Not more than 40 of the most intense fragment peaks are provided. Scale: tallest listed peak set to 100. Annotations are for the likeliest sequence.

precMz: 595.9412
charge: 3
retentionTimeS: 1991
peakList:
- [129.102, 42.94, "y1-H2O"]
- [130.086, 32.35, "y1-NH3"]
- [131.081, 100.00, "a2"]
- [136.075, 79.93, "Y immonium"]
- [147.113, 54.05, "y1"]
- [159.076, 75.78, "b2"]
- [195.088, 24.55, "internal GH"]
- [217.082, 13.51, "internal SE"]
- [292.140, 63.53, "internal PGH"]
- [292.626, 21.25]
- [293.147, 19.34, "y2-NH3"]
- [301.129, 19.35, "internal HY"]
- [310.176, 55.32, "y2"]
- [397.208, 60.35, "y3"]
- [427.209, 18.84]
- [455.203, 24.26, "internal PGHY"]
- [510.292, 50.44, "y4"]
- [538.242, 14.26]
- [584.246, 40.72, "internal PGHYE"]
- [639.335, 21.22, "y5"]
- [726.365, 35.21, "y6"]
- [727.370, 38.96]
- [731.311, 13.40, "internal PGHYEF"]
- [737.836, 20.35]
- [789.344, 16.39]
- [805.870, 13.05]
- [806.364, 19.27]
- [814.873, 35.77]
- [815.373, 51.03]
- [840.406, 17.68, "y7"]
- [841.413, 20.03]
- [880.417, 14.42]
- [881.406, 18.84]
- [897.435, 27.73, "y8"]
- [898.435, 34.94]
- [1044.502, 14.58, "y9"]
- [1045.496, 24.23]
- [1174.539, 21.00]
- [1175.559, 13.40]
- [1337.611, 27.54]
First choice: ASPGHYEFGNSELSYK (prob. 99%)
Formula: C80H112N20O27
Calculated mass: 1784.8006 Da
Error: +0.7 ppm
Share of listed intensity explained: 68%
Bonds covered: 10 of 15
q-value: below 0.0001
Organism: Diaphorina citri
Stretches of unproven order: A1-S2, P3-E7

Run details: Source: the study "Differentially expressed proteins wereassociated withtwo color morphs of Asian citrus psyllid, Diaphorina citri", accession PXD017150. Sample species: Diaphorina citri. Protease for the digest: trypsin. The data come from Q Exactive.